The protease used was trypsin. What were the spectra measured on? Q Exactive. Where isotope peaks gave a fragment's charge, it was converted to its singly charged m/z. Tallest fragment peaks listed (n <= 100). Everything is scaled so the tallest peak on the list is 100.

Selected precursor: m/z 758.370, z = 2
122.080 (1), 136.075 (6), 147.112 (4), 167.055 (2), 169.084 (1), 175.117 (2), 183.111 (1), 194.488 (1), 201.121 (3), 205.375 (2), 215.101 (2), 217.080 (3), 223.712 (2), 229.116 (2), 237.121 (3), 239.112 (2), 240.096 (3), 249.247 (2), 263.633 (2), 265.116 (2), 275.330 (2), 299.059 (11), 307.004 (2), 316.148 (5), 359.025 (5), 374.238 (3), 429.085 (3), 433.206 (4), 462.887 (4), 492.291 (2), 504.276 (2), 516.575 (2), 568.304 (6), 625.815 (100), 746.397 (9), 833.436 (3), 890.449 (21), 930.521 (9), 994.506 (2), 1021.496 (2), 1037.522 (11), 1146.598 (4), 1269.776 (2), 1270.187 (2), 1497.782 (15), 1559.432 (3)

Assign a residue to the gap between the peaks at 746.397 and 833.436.
The gap equals 87.039 and corresponds to serine (S), which has a residue mass of 87.032.

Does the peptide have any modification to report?
No reportable modification.

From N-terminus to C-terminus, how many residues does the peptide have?
Residues: 14.

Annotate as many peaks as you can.
| m/z | ion |
|---|---|
| 147.112 | y1 |
| 374.238 | y3 |
| 746.397 | y7 |
| 833.436 | y8 |
| 890.449 | y9 |
| 1037.522 | y10 |
| 215.101 | b2 |
| 316.148 | b3 |
| 136.075 | Imm-Y |

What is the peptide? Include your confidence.
VDTYFGSGTVDNIK (prob. 99%)

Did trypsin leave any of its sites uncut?
There are none.

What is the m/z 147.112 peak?
m/z 147.112 represents y1, namely the last residue (K), charge 1+.

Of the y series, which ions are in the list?
y1, y3, y7, y8, y9 and y10.

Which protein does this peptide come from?
GTP-binding protein At3g49725, chloroplastic (At3g49725, Q0WTB4), residues 171 to 184 (shared; other genes: 2).